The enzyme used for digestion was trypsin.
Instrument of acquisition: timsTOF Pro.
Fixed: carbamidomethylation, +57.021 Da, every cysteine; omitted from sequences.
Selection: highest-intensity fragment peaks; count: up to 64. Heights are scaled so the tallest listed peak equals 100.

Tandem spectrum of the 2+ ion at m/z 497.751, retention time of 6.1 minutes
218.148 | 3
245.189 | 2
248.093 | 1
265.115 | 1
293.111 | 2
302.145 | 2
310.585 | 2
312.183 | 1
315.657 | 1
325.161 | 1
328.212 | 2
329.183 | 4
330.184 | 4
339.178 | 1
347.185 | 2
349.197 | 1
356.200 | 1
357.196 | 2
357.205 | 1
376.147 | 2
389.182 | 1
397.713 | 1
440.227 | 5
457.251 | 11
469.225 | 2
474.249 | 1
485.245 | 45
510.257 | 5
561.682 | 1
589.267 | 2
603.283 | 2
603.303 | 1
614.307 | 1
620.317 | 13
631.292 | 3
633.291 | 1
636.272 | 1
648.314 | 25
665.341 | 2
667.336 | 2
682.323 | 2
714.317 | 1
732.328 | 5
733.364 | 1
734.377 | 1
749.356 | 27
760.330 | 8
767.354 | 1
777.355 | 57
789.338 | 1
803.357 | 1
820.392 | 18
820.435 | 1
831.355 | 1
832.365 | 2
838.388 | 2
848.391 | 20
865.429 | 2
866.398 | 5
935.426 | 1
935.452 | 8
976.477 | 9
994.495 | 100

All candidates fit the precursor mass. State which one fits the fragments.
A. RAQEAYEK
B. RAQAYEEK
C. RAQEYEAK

C, which is RAQEYEAK. Number of matched b and y ions: 6 for A, 4 for B and 10 for C.

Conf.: secure, 99%
Assignments: y2 (218.15), internal EY (293.11), b5-H2O 2+ (315.66), a3 (328.21), y3-H2O (329.18), b3-NH3 (339.18), b3 (356.20), b6 2+ (389.18), a4 (457.25), b4 (485.25), y4 (510.26), a5 (620.32), b5-NH3 (631.29), b5 (648.31), y6-H2O (749.36), b6-NH3 (760.33), y6 (767.35), b6 (777.36), y7-H2O (820.39), b7-NH3 (831.36), y7 (838.39), b7 (848.39), precursor (994.50)